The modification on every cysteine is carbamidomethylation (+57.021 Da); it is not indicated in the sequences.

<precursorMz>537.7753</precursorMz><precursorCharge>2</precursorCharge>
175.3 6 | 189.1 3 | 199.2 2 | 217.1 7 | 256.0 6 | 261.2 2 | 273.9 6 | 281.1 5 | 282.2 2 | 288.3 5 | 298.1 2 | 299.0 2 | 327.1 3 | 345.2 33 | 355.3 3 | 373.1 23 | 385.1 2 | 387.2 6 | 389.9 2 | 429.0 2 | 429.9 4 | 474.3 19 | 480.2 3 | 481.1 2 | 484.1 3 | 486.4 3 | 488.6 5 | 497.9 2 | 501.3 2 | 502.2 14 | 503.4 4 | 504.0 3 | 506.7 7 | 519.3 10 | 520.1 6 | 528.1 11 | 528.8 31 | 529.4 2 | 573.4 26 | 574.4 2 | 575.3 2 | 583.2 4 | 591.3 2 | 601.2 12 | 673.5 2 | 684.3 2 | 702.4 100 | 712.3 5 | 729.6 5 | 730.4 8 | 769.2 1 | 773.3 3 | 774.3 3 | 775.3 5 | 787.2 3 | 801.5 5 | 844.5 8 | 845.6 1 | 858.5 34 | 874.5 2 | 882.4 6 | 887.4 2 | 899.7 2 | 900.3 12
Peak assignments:
mz,ion
175.3,y1
288.3,y2
345.2,y3
474.3,y4
573.4,y5
702.4,y6
801.5,y7
858.5,y8
429.9,y8^2+
480.2,y9^2+
217.1,b2
373.1,b4
502.2,b5
601.2,b6
730.4,b7
900.3,b9
199.2,b2-H2O
256.0,b3-H2O
355.3,b4-H2O
583.2,b6-H2O
712.3,b7-H2O
882.4,b9-H2O
189.1,a2
528.8,precursor-H2O^2+
503.4,b5 isotope
574.4,y5 isotope
Proposed sequence: DTGVEVEGIR
How sure: 0.99
Mods: none
Chemical formula: C44H75N13O18
Monoisotopic mass: 1073.5353 Da
Precursor error: +0.7 ppm
Intensity explained: 74%
Backbone bonds with an ion: 9 of 9
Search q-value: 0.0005
Protein: Os02g0168900 protein (Os02g0168900, Q0E3K6)
Protein positions: 49-58
Species: Oryza sativa
Residues whose order the peaks leave open: none

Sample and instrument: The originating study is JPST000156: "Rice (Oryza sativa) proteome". Source species: Oryza sativa. Sample details: material: undifferentiated cultured cells; extract: tryptic digest; fraction: SCX fraction 1. Proteolysis: trypsin. Instrument | LTQ Orbitrap. Fragment tolerance: 0.5 m/z.